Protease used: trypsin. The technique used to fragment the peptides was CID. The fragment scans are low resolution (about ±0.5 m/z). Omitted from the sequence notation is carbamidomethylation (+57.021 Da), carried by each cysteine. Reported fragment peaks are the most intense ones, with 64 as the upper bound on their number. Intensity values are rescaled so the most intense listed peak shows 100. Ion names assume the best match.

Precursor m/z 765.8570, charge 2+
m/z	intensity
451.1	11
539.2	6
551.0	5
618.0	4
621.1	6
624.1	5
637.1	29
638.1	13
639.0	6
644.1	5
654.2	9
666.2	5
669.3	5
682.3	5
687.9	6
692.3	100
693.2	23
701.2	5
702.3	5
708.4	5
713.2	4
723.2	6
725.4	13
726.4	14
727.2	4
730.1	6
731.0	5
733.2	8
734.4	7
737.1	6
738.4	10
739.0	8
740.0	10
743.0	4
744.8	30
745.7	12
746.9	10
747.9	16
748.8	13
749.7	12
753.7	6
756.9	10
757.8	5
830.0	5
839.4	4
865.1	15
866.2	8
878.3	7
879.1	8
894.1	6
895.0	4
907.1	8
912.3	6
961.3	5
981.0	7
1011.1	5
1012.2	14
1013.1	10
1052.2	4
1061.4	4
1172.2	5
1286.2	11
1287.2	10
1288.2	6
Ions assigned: 451.1 (y3), 637.1 (y5), 865.1 (y7), 1012.2 (y8), 1172.2 (y9), 1286.2 (y11), 692.3 (y12^2), 894.1 (b8), 737.1 (a7), 1052.2 (a10), 638.1 (y5 iso1), 1013.1 (y8 iso1), 1287.2 (y11 iso1)
Likeliest peptide: FPGGCFVEGEYLR
Est. probability: 99%
Next best: none in contention
Mods: only the fixed ones; Formula: C70H99N17O20S; Theoretical neutral mass: 1529.6973 Da; Precursor error: +1.4 ppm; Bond coverage: 7 of 12; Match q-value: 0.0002; Stretches of unproven order: V7-E8, G9-E10, Y11-R13